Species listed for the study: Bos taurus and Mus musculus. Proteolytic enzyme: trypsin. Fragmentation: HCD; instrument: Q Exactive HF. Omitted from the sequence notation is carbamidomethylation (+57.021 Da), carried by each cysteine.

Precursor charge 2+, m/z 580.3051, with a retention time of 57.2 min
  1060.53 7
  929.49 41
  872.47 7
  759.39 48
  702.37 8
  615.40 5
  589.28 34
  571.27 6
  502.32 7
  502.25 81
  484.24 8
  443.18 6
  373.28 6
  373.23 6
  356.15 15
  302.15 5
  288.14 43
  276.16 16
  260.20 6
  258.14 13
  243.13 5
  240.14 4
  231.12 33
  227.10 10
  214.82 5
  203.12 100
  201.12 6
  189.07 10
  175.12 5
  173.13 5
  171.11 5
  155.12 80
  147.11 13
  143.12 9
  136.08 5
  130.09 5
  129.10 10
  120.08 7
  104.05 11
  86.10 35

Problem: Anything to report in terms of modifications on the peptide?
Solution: Modifications to report: none.

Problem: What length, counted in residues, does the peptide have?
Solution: Length: 11 residues.

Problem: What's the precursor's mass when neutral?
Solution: Evaluating 2 × (m/z − 1.00728) gives 1158.596 Da.

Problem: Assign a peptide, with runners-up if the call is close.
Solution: VMGLGLSPEEK (99%)

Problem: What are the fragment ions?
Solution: 86.10: immonium L/I | 104.05: immonium M | 129.10: y1-H2O | 130.09: y1-NH3 | 143.12: internal GL-CO | 147.11: y1 | 171.11: internal GL | 173.13: internal LS-CO | 189.07: internal MG | 201.12: internal LS | 203.12: a2 | 227.10: internal PE | 231.12: b2 | 258.14: y2-H2O | 276.16: y2 | 288.14: b3 | 302.15: internal MGL | 356.15: internal PEE | 443.18: internal SPEE | 484.24: y4-H2O | 502.25: y4 | 571.27: y5-H2O | 589.28: y5 | 702.37: y6 | 759.39: y7 | 872.47: y8 | 929.49: y9 | 1060.53: y10

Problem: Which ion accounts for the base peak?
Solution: m/z 203.12 corresponds to a2, i.e. the first 2 residues (VM), charge 1+, minus CO.

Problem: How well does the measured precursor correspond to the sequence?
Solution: Taking 580.3050 as the calculated m/z, the error equals +0.2 ppm.

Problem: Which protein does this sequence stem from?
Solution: Apoptosis-inducing factor 1, mitochondrial (Aifm1, Q9Z0X1, Mus musculus), residues 98 to 108.